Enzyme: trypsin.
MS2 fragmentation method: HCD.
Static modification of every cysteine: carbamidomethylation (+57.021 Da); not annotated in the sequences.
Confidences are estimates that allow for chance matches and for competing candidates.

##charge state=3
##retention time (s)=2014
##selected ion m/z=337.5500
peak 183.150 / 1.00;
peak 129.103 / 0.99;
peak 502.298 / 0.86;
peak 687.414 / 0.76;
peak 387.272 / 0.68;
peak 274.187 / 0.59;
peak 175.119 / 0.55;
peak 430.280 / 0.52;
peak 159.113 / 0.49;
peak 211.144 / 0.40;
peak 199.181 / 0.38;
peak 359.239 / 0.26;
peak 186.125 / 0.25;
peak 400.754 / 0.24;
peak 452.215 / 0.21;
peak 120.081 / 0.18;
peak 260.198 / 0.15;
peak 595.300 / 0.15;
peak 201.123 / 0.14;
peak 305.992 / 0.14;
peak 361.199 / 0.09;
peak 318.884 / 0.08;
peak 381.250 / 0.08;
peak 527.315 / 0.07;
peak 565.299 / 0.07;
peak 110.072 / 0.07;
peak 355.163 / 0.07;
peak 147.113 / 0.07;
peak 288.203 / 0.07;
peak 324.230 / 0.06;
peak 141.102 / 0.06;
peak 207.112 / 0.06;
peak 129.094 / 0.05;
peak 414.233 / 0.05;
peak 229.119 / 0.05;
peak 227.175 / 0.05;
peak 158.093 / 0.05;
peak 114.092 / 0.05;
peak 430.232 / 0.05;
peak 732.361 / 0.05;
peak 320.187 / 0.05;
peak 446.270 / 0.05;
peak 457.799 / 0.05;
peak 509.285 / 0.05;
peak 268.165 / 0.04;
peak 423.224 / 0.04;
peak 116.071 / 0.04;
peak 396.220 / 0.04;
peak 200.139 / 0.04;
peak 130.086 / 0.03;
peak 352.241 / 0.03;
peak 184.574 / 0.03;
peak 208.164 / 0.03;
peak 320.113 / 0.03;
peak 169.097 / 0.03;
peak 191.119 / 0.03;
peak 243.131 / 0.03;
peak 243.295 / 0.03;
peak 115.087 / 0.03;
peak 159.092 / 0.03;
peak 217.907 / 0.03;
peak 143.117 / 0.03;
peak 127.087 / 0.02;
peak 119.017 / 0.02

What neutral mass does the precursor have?
Mass (neutral) 1009.628 Da, computed as (m/z − 1.00728) × 3.

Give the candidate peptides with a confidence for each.
PLLGKDLVR 0.99

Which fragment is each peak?
mz,ion
175.12,y1
274.19,y2
387.27,y3
502.30,y4
687.41,y6
400.75,y7++
211.14,b2
324.23,b3
381.25,b4
158.09,y1-NH3
183.15,a2
186.13,internal GK
199.18,internal LL-CO
201.12,internal DL-CO
227.18,internal LL
229.12,internal DL
414.23,internal LGKD

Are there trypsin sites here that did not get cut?
Count: 1. Location: after K5.

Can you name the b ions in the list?
b2, b3 and b4.

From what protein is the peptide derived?
Large ribosomal subunit protein bL21m (MRPL21, Q7Z2W9), residues 147 to 155.